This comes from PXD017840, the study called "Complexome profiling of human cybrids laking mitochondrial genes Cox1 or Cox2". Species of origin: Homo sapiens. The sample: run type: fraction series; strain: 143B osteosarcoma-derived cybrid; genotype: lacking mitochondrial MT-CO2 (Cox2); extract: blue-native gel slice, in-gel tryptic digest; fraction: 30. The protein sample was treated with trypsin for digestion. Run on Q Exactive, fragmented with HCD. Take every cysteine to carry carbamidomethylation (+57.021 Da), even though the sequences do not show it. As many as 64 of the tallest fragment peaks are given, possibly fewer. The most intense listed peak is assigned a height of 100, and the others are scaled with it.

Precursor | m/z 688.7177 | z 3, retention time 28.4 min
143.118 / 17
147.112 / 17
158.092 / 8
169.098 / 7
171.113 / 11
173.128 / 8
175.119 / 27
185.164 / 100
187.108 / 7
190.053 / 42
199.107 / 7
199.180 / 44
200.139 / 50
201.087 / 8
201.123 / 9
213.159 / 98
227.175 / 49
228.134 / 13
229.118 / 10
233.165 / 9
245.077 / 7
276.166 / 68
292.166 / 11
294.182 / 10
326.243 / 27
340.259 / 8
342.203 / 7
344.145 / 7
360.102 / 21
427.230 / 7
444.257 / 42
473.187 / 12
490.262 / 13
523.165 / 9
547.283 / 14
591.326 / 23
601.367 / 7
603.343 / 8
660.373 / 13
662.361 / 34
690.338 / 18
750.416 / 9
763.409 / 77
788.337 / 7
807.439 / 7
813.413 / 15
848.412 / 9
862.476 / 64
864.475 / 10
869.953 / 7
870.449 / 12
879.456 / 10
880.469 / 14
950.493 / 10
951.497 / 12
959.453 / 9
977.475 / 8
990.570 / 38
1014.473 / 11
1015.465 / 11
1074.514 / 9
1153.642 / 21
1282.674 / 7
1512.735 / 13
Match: VLLLIDDEYKVTAFPATR
ID confidence: confident, 99%
Mods: none
Chemical formula: C96H154N22O28
Precursor mass error: +0.5 ppm
Explained intensity: 69%
Bond coverage: 14 of 17
Species: Homo sapiens
Order not fixed by the main ion series: V1-L2, P15-A16
Peak annotations:
143.118 / 17 [?]
147.112 / 17 [?]
158.092 / 8 [y1-NH3+]
169.098 / 7 [internal-PA]
171.113 / 11 [?]
173.128 / 8 [internal-VT-CO]
175.119 / 27 [y1+]
185.164 / 100 [a2+]
187.108 / 7 [?]
190.053 / 42 [?]
199.107 / 7 [?]
199.180 / 44 [internal-LL-CO]
200.139 / 50 [?]
201.087 / 8 [?]
201.123 / 9 [internal-VT]
213.159 / 98 [b2+]
227.175 / 49 [internal-LL]
228.134 / 13 [?]
229.118 / 10 [internal-ID]
233.165 / 9 [?]
245.077 / 7 [internal-DE]
276.166 / 68 [y2+]
292.166 / 11 [internal-YK]
294.182 / 10 [?]
326.243 / 27 [b3+]
340.259 / 8 [internal-LLL]
342.203 / 7 [internal-LID]
344.145 / 7 [internal-IDD]
360.102 / 21 [internal-DDE]
427.230 / 7 [y4-NH3+]
444.257 / 42 [y4+]
473.187 / 12 [internal-IDDE]
490.262 / 13 [?]
523.165 / 9 [internal-DDEY]
547.283 / 14 [?]
591.326 / 23 [y5+]
601.367 / 7 [?]
603.343 / 8 [?]
660.373 / 13 [?]
662.361 / 34 [y6+]
690.338 / 18 [?]
750.416 / 9 [?]
763.409 / 77 [y7+]
788.337 / 7 [?]
807.439 / 7 [?]
813.413 / 15 [y14++]
848.412 / 9 [?]
862.476 / 64 [y8+]
864.475 / 10 [?]
869.953 / 7 [y15++]
870.449 / 12 [y15++ 13C]
879.456 / 10 [?]
880.469 / 14 [?]
950.493 / 10 [?]
951.497 / 12 [?]
959.453 / 9 [?]
977.475 / 8 [?]
990.570 / 38 [y9+]
1014.473 / 11 [?]
1015.465 / 11 [?]
1074.514 / 9 [?]
1153.642 / 21 [y10+]
1282.674 / 7 [y11+]
1512.735 / 13 [y13+]